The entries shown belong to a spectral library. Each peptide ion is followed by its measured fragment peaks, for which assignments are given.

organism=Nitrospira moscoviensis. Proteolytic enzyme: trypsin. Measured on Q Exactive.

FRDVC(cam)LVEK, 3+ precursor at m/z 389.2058
86.097	100.00 [immonium L/I]
355.069	67.43
99.044	61.28
120.080	53.61 [immonium F]
129.102	36.40 [y1-H2O+]
147.064	34.81
419.202	34.18 [b3+]
147.112	33.57 [y1+]
129.054	31.47
199.180	28.37
133.042	28.03 [immonium C(cam)]
84.045	27.71 [immonium E-H2O]
84.081	26.78 [immonium K-NH3]
258.143	22.02 [y2-H2O+]
130.086	20.40 [y1-NH3+]
245.641	18.99
550.297	16.35
232.139	16.20
363.180	16.10
253.164	15.53
102.055	15.49 [immonium E]
175.118	15.33
375.221	15.33 [y3+]
252.872	14.84
314.853	14.42
223.062	13.33
111.044	13.31
518.270	13.16 [b4+]
276.156	12.72 [y2+]
185.164	12.29
116.016	11.30
332.193	11.17
110.071	11.08
87.044	10.64
270.191	10.55
335.169	10.09
104.053	9.89
490.275	8.81 [a4+]
587.285	8.61
488.305	8.59 [y4+]
535.294	8.27
201.123	8.19
261.156	8.04
158.092	8.01
101.071	7.95
403.228	7.75
215.113	7.66
203.091	7.64
204.133	7.43
240.133	7.43
101.060	7.42
546.300	7.34
474.210	6.70
187.143	6.55
85.011	6.51
285.008	6.48
299.060	6.33
678.297	6.09 [b5+]
227.175	5.84
98.984	5.80
563.327	5.73
173.091	5.71
131.070	5.70
167.055	5.69
Confidence: confident

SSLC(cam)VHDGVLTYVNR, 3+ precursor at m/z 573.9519
120.080	100.00
652.341	80.50 [y5+]
136.074	67.56 [immonium Y]
551.292	60.89 [y4+]
175.118	56.39 [y1+]
173.127	47.63
147.075	46.89 [a2+]
200.138	45.47
129.101	44.50
235.143	42.56
388.228	42.19 [y3+]
159.091	40.39
765.422	40.39 [y6+]
884.417	37.31
474.752	36.26
147.111	34.69
590.292	33.84
1036.532	33.24 [y9+]
571.381	31.01
165.101	30.82
921.509	30.70 [y8+]
201.122	30.16
130.064	27.98
276.131	26.67
131.117	24.90
129.064	24.43
170.059	24.05
242.150	23.62
790.366	23.28
851.446	22.72
587.301	22.65 [y10++]
606.276	22.49
232.110	20.74
253.092	20.14
482.254	19.58
289.158	19.44 [y2+]
690.361	17.83
183.112	17.59
508.248	17.52
628.422	17.36
461.412	17.13
230.075	16.98
235.232	16.72
816.435	16.72
270.145	15.75 [b3-H2O+]
339.164	15.75
592.506	15.46
228.134	15.41
197.126	14.79
225.123	14.58
164.280	14.05
388.178	14.03
283.277	13.94
Confidence: confident

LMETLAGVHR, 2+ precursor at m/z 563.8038
86.097	100.00 [immonium L/I]
169.133	68.51
217.135	51.03 [a2+]
882.477	34.81 [y8+]
199.180	34.62
110.071	27.22 [immonium H]
175.118	26.32 [y1+]
133.060	24.87
753.424	24.32 [y7+]
468.263	20.50 [y4+]
539.305	19.73 [y5+]
245.131	14.94 [b2+]
836.173	13.01
1013.503	12.41 [y9+]
362.138	12.15 [internal-MET]
173.054	11.97
261.091	10.60 [internal-ME]
470.372	10.03
91.057	9.89
728.067	9.29
645.254	9.28
239.113	9.06
120.081	8.94
213.087	8.93
92.907	8.89
129.101	8.73
87.056	8.61
186.182	7.98
153.585	7.92
359.171	7.37
96.593	7.02
127.050	7.02
126.319	6.79
Confidence: confident

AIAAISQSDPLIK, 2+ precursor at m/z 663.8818
207.112	100.00
156.076	43.29
120.080	25.61
256.165	23.85 [b3+]
129.102	21.39 [y1-H2O+]
235.106	19.78
157.133	19.69 [a2+]
185.127	18.73 [b2+]
470.329	17.83 [y4+]
110.071	15.66
516.218	15.16
350.132	12.13
327.201	12.07 [b4+]
887.476	11.90 [y8+]
284.122	10.31
255.142	9.92
615.290	9.08
228.133	8.65
361.151	8.42
343.142	8.39
147.112	8.20 [y1+]
211.143	7.18
133.043	6.46
162.090	6.43
203.065	6.39
299.206	6.23 [a4+]
356.190	5.22
272.170	5.01
136.075	4.94
248.069	4.90
476.178	4.74
373.187	4.45
452.248	4.44
213.086	4.43
345.083	4.23
263.100	4.17
385.171	4.07
183.112	3.95
175.118	3.92
244.074	3.91
741.364	3.86
295.138	3.77
101.071	3.74 [immonium Q]
499.198	3.67
363.094	3.61
130.086	3.59 [y1-NH3+]
216.098	3.57
270.142	3.49
324.227	3.47
201.122	3.46
1142.610	3.44
282.180	3.43
246.180	3.36
212.102	3.34
403.193	3.34
976.418	3.32
1249.630	3.27
329.178	3.16
512.283	3.12
460.225	3.10
260.104	3.08
104.053	2.98
173.128	2.97
260.195	2.96 [y2+]
Confidence: confident